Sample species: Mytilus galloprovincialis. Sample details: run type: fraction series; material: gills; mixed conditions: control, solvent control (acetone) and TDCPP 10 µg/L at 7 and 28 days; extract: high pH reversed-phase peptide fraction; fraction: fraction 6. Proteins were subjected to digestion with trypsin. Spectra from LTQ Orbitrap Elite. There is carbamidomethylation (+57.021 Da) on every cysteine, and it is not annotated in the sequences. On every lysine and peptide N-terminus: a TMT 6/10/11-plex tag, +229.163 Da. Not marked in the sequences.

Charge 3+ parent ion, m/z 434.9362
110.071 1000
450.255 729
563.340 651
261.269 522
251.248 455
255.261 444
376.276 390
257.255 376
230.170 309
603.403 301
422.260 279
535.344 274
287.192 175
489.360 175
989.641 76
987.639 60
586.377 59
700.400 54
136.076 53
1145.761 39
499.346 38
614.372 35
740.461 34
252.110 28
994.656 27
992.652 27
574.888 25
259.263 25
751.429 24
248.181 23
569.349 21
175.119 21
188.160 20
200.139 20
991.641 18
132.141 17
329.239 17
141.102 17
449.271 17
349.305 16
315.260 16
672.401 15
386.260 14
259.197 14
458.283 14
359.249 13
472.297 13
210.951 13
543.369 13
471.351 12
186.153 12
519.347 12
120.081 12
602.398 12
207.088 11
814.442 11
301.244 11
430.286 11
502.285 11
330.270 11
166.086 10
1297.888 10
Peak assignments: {"y1": 376.276, "y2": 489.360, "y3": 603.403, "y4": 740.461, "b1": 287.192, "b2": 450.255, "b3": 563.340, "b4": 700.400, "b5": 814.442, "y1-NH3": 359.249, "y2-H2O": 471.351, "y3-NH3": 586.377, "a1": 259.197, "a2": 422.260, "a3": 535.344, "a4": 672.401, "internal-HN": 252.110, "Imm-H": 110.071, "Imm-Y": 136.076, "whole tag": 230.170}
Assignment: GYLHNIK [0.99]
Modified residues: only the fixed ones
Elemental formula: C55[13C]8H101N13[15N]2O14
Intensity explained: 64%
Bond coverage: 6 of 6
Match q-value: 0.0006
Organism: Mytilus galloprovincialis
Precursor neutral mass: 1301.787 Da
Residues the ladder does not order: none